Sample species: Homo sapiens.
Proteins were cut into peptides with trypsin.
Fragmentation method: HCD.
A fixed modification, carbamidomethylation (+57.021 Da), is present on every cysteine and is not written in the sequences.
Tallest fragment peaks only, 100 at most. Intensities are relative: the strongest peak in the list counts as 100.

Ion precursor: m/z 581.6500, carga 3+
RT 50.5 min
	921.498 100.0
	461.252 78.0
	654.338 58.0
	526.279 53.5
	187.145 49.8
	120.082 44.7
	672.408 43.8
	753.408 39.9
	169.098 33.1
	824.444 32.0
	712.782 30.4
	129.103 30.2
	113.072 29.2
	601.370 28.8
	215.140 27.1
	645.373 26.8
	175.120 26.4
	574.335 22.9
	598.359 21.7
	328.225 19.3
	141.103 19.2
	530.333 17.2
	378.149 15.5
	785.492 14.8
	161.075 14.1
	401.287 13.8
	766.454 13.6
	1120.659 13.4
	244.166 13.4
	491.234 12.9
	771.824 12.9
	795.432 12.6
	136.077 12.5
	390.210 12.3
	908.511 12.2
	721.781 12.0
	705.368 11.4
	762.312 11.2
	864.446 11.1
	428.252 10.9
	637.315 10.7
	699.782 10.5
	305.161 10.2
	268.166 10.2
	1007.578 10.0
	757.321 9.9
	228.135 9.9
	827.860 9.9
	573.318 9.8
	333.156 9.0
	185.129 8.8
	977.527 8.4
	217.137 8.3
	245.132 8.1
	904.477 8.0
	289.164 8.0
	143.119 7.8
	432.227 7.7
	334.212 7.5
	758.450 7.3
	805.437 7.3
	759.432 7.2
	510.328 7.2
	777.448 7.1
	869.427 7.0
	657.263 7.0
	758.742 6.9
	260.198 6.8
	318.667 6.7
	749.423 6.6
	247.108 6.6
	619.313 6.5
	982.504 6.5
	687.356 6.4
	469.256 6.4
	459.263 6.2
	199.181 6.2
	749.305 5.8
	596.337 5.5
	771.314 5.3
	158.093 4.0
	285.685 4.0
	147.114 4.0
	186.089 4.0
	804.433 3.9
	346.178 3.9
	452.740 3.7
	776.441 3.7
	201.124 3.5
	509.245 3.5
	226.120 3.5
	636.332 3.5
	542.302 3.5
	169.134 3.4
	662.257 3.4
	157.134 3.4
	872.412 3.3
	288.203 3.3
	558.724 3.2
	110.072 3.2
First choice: TLLMYTVPAVQGFFR
ID confidence: 99%
Elemental formula: C83H127N19O20S | Calculated monoisotopic mass: 1741.9225 Da | Error: +3.2 ppm | Matched intensity: 50% | Backbone bonds with an ion: 10 of 14 | From protein: Serine/threonine-protein kinase mTOR (MTOR, P42345)
Marked peaks: 175.120 -> y1, 469.256 -> y3, 526.279 -> y4, 654.338 -> y5, 753.408 -> y6, 824.444 -> y7, 921.498 -> y8, 461.252 -> y8 2+, 215.140 -> b2, 328.225 -> b3, 459.263 -> b4, 158.093 -> y1-NH3, 305.161 -> y2-NH3, 637.315 -> y5-NH3, 904.477 -> y8-NH3, 452.740 -> y8-NH3 2+, 705.368 -> b6-H2O, 804.433 -> b7-H2O, 187.145 -> a2, 141.103 -> int. PA-CO, 169.098 -> int. PA, 186.089 -> int. QG, 201.124 -> int. TV, 217.137 -> int. LM-CO, 228.135 -> int. VQ, 245.132 -> int. LM, 268.166 -> int. VPA, 333.156 -> int. QGF, 432.227 -> int. VQGF, 509.245 -> int. LMYT, 120.082 -> imm(F), 136.077 -> imm(Y)